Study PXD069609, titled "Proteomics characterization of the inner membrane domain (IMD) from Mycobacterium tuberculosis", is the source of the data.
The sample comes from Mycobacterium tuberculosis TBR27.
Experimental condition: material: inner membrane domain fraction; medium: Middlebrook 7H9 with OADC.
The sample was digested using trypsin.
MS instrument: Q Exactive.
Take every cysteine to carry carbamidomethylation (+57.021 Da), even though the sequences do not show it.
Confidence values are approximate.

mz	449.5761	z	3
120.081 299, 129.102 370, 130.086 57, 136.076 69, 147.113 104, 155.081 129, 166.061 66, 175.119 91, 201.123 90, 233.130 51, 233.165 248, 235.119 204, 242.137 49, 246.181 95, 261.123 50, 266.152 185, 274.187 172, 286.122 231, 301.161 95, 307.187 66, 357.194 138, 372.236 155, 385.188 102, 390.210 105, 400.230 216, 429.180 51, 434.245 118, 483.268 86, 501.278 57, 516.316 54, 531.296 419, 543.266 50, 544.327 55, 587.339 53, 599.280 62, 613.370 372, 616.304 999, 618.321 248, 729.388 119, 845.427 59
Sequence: RGSVTDLSPGMVK
Certainty: high
PTMs: none; Elemental formula: C56H99N17O19S; Monoisotopic mass: 1345.7024 Da; Precursor error: +3.0 ppm; Intensity explained: 60%; Cleavages seen: 9 of 12; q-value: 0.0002; Order not fixed by the main ion series: R1-S3, G10-M11
Peak annotations:
129.10  y1-H2O+
130.09  y1-NH3+
147.11  y1+
155.08  int(PG)
201.12  int(VT)
242.14  b5-H2O++
246.18  y2+
266.15  y5++
286.12  int(PGM)
301.16  b3+
372.24  a4+
385.19  int(PGMV)
400.23  b4+
434.25  y4+
483.27  b5-H2O+
501.28  b5+
531.30  y5+
599.28  b6-NH3+
616.30  b6+
729.39  b7+